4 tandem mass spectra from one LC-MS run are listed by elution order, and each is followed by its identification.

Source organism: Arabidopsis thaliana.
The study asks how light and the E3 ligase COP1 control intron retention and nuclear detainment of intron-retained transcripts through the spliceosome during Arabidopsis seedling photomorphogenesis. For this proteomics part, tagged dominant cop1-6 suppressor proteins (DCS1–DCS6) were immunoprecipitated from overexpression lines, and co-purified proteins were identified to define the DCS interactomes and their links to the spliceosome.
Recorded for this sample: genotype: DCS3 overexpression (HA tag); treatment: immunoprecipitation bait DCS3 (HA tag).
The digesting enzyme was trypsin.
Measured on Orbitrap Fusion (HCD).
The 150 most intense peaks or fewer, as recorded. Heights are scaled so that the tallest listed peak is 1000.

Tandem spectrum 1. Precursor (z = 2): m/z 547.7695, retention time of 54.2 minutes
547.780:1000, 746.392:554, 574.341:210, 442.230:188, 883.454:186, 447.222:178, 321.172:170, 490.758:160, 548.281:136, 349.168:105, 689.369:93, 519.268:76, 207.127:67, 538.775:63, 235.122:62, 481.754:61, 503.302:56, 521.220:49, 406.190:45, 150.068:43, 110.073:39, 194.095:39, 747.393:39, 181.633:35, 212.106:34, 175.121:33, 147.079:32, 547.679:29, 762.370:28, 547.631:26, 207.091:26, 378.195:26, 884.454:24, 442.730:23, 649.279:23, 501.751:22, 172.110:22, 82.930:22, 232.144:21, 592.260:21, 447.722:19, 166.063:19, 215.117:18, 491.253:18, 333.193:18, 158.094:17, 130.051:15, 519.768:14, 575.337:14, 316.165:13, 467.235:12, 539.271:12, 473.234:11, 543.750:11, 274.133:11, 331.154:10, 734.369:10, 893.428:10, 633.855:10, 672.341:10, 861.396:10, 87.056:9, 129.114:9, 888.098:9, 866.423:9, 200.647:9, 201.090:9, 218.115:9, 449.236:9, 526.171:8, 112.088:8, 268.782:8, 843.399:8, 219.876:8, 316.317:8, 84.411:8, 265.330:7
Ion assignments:
175.12	y1 +R
232.14	y2 +G
333.19	y3 +T
503.30	y5 +GL
574.34	y6 +A
689.37	y7 +D
746.39	y8 +G
883.45	y9 +H
442.23	y9^2
490.76	y10^2 +P
519.27	y11^2 +G
212.11	b3 +GGP
349.17	b4 +H
406.19	b5 +G
521.22	b6 +D
592.26	b7 +A
649.28	b8 +G
762.37	b9 +L
158.09	y1-NH3
215.12	y2-NH3
316.17	y3-NH3
672.34	y7-NH3
866.42	y9-NH3
481.75	y10-H2O^2
194.10	b3-H2O
331.15	b4-H2O
87.06	a2
321.17	a4
378.20	a5
734.37	a9
538.78	precursor-H2O^2
547.78	precursor^2
207.13	int. PH-CO
235.12	int. PH
110.07	imm. H
112.09	imm. R-NH3
129.11	imm. R
442.73	y9^2 M+1
519.77	y11^2 M+1
548.28	precursor^2 M+1
747.39	y8 M+1
884.45	y9 M+1
Best hit: GGPHGDAGLTGR (0.99)
Monoisotopic mass: 1093.5265 Da; Bond coverage: 11 of 11

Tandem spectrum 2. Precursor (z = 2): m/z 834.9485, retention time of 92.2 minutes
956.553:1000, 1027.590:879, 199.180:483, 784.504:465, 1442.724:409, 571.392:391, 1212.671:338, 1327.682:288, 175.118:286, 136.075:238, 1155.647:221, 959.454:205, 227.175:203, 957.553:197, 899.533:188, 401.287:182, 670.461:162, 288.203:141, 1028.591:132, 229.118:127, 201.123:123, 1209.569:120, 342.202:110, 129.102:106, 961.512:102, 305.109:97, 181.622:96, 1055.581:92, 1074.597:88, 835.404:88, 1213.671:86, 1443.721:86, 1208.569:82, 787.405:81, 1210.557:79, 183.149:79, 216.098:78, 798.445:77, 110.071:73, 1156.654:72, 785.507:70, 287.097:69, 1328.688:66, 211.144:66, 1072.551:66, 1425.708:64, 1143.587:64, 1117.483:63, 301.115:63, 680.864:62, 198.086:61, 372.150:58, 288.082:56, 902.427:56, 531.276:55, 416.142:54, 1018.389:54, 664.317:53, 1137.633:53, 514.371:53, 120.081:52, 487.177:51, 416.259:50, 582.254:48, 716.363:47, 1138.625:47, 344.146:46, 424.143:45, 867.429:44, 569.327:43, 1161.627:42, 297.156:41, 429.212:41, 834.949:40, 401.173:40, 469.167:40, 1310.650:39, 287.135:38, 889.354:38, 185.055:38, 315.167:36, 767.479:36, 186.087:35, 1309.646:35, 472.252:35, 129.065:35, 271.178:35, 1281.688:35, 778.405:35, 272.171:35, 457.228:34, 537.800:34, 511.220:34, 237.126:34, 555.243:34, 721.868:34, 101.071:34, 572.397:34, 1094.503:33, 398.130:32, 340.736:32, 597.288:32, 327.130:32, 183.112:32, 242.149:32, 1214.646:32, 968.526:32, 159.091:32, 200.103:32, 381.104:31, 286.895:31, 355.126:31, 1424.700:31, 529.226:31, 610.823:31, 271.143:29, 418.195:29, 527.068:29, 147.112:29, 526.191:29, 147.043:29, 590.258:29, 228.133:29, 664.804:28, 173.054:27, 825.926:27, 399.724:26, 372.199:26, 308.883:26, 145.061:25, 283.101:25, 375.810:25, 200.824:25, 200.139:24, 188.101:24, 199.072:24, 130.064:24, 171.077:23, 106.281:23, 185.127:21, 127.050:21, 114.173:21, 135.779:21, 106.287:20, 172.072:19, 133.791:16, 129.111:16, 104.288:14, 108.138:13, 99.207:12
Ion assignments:
175.12	y1 +R
288.20	y2 +L
401.29	y3 +L
514.37	y4 +L
571.39	y5 +G
670.46	y6 +V
784.50	y7 +N
899.53	y8 +D
956.55	y9 +G
1027.59	y10 +A
1155.65	y11 +Q
1212.67	y12 +G
1442.72	y14 +DN[Deamidated]
721.87	y14^2
778.41	y15^2 +L
227.18	b2 +IL
342.20	b3 +D
457.23	b4 +N[Deamidated]
271.18	y2-NH3
767.48	y7-NH3
1137.63	y11-H2O
569.33	y11-H2O^2
1424.70	y14-H2O
1425.71	y14-NH3
199.18	a2
834.95	precursor^2
129.07	int. AG
145.06	int. N[Deamidated]G-CO
173.05	int. N[Deamidated]G
186.09	int. GQ
200.10	int. QA
201.12	int. LD-CO
229.12	int. LD
287.10	int. GDN
288.08	int. DN[Deamidated]G
301.12	int. N[Deamidated]GQ
344.15	int. LDN[Deamidated]
372.15	int. N[Deamidated]GQA
416.14	int. DN[Deamidated]GQ
101.07	imm. Q
572.40	y5 M+1
785.51	y7 M+1
957.55	y9 M+1
1028.59	y10 M+1
1156.65	y11 M+1
1213.67	y12 M+1
1443.72	y14 M+1
Best hit: ILDN[Deamidated]GQAGDNVGLLLR (0.99)
Monoisotopic mass: 1667.8842 Da; Bond coverage: 15 of 15

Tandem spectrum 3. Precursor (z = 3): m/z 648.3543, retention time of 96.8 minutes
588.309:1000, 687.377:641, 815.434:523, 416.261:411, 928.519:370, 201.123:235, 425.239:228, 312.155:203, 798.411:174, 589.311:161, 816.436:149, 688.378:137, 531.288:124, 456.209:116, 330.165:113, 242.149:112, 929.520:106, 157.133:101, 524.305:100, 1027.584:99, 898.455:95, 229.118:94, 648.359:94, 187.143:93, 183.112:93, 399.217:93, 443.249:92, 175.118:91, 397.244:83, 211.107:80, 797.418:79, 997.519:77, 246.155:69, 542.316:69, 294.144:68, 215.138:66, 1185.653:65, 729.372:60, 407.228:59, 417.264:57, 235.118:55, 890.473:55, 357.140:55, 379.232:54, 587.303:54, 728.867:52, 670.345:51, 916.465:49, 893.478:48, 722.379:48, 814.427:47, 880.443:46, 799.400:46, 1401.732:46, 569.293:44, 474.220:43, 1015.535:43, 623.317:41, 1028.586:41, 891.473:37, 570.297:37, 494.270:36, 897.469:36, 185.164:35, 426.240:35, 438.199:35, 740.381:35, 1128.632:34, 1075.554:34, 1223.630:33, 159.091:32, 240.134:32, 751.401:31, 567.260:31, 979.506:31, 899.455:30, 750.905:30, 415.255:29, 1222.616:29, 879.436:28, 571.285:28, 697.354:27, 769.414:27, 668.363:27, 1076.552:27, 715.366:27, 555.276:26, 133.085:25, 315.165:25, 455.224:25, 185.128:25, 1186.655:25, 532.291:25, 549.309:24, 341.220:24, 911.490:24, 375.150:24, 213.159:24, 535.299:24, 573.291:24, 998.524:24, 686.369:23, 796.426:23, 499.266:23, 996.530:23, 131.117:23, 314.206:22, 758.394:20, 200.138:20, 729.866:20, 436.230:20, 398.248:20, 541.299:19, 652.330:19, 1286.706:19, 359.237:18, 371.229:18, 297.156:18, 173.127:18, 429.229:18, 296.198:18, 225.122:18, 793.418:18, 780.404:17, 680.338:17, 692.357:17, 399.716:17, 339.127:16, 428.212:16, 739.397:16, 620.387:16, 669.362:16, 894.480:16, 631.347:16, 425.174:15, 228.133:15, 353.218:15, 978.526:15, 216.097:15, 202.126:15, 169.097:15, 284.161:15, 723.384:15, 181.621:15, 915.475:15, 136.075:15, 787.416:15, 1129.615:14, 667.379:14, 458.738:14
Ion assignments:
175.12	y1 +R
246.16	y2 +A
359.24	y3 +I
416.26	y4 +G
531.29	y5 +D
588.31	y6 +G
687.38	y7 +V
815.43	y8 +Q
928.52	y9 +L
1027.58	y10 +V
1185.65	y12 +GT
1286.71	y13 +T
1401.73	y14 +N[Deamidated]
750.91	y15^2 +V
229.12	b2 +EV
330.17	b3 +T
443.25	b4 +I
542.32	b5 +V
758.39	b7 +N[Deamidated]T
916.47	b9 +GT
1015.54	b10 +V
398.25	y4-H2O
571.29	y6-NH3
670.35	y7-NH3
797.42	y8-H2O
798.41	y8-NH3
399.22	y8-H2O^2
911.49	y9-NH3
692.36	y14-H2O^2
211.11	b2-H2O
312.16	b3-H2O
425.24	b4-H2O
524.31	b5-H2O
740.38	b7-H2O
898.46	b9-H2O
997.52	b10-H2O
201.12	a2
415.26	a4
157.13	int. IA-CO
185.13	int. IA
185.16	int. IV-CO
187.14	int. TI-CO
200.14	int. QV-CO
213.16	int. IV
215.14	int. TI
228.13	int. QV
242.15	int. LQ
296.20	int. VTI-H2O
314.21	int. VTI
341.22	int. VLQ
371.23	int. GTVL
375.15	int. N[Deamidated]TGT
202.13	a2 M+1
399.72	y8-H2O^2 M+1
417.26	y4 M+1
426.24	b4-H2O M+1
532.29	y5 M+1
589.31	y6 M+1
688.38	y7 M+1
751.40	y15^2 M+1
816.44	y8 M+1
899.46	b9-H2O M+1
929.52	y9 M+1
998.52	b10-H2O M+1
1028.59	y10 M+1
1186.66	y12 M+1
Best hit: EVTIVN[Deamidated]TGTVLQVGDGIAR (0.98)
Monoisotopic mass: 1942.0371 Da; Bond coverage: 16 of 18

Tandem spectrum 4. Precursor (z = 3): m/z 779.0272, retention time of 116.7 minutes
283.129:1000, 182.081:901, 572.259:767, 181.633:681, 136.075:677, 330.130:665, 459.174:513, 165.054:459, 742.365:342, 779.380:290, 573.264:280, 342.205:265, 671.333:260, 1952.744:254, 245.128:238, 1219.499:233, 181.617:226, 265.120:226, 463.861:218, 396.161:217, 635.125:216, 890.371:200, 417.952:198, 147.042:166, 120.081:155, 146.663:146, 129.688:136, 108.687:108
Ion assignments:
182.08	y1 +Y
283.13	y2 +T
330.13	b3 +DDV
459.17	b4 +E
572.26	b5 +L
671.33	b6 +V
742.37	b7 +A
265.12	y2-H2O
396.16	y3-H2O
890.37	y7-H2O
245.13	int. PF
342.21	int. VEL
120.08	imm. F
136.08	imm. Y
573.26	b5 M+1
Best hit: DDVELVAVNDPFITTEYMTY (0.90)
Monoisotopic mass: 2334.0613 Da; Bond coverage: 7 of 19